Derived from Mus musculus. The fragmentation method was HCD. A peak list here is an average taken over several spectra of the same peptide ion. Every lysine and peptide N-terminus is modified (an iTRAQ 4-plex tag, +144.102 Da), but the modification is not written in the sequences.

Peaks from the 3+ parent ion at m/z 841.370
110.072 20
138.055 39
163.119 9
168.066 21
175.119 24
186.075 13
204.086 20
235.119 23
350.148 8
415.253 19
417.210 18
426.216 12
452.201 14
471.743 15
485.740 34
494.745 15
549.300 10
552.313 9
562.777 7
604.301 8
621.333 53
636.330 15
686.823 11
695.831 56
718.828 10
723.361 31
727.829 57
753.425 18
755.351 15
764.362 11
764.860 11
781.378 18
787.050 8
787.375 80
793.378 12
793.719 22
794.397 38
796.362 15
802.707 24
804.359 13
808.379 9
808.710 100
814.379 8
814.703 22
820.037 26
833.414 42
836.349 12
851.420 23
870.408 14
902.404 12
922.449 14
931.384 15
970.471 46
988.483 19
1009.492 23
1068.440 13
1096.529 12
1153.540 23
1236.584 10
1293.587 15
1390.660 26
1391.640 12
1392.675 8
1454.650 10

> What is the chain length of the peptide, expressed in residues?
The peptide has 22 residues.

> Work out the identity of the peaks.
175.119  y1 +R
549.300  y5
636.330  y6 +S
723.361  y7 +S
794.397  y8 +A
922.449  y9 +Q
1009.492  y10 +S
1096.529  y11 +S
1153.540  y12 +G
1454.650  y15 +PGM[Oxidation]
727.829  y15++
796.362  y16++ +H
902.404  y18++ +PD
415.253  b2 +NR
552.313  b3 +H
931.384  b6 +S[Phospho]PD
1068.440  b7 +H
1236.584  y13-CH4SO
1293.587  y14-CH4SO
1390.660  y15-CH4SO
695.831  y15-CH4SO++
718.828  y15-H2O++
764.362  y16-CH4SO++
870.408  y18-CH4SO++
621.333  b4-H3PO4
833.414  b6-H3PO4
417.210  b6-H3PO4++
970.471  b7-H3PO4
485.740  b7-H3PO4++
562.777  b9-H3PO4++
808.710  precursor-H3PO4+++
820.037  precursor-CH4SO+++
235.119  internal-HP
350.148  internal-PDH
110.072  imm(H)
764.860  y16-CH4SO++ isotope

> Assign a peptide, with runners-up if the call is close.
NRHS[Phospho]PDHPGM[Oxidation]GSSQASSSSSLR
Match probability: 99%

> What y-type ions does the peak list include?
y1, y5, y6, y7, y8, y9, y10, y11, y12, y15, y16 and y18.

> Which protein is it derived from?
Mediator of RNA polymerase II transcription subunit 19 (Med19, Q8C1S0), residues 223 to 244.

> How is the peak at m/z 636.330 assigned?
The peak at m/z 636.330 is the ion y6, which here means the last 6 residues (SSSSLR), charge 1+.

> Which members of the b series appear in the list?
b2, b3, b6 and b7.